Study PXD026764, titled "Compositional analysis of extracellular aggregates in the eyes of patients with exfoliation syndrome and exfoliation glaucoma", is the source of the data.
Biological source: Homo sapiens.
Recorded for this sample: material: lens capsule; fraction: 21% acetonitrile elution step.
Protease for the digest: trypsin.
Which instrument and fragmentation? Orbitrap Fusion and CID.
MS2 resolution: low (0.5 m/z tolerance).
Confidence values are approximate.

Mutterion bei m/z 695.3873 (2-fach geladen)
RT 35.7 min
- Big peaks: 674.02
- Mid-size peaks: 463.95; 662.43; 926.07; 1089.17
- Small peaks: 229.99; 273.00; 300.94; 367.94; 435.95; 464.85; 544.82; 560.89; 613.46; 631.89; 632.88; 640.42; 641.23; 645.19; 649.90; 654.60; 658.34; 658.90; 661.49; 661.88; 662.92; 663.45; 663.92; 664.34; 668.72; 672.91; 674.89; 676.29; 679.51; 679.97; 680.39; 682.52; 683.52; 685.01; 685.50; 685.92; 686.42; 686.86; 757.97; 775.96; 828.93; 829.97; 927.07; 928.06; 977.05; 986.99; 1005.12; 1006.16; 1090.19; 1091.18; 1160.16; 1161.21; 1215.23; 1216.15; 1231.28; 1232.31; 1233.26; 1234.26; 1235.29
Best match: [+229.1629]-AYPAGSTQPIR [95%]
Formula: C59[13C]4H101N16[15N]O18 | Calculated monoisotopic mass: 1388.7615 Da | Explained intensity: 35% | Bond coverage: 5 of 10 | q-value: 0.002 | Protein: Basement membrane-specific heparan sulfate proteoglycan core protein (HSPG2, P98160) | Neutral mass: 1388.760 Da
Peak identities:
300.94 b1
367.94 y3-NH3
435.95 a2
463.95 b2
464.85 b2 13C
631.89 b4
926.07 y9
927.07 y9 13C
1005.12 b8
1006.16 b8 13C
1089.17 y10
1090.19 y10 13C
1215.23 b10
1216.15 b10 13C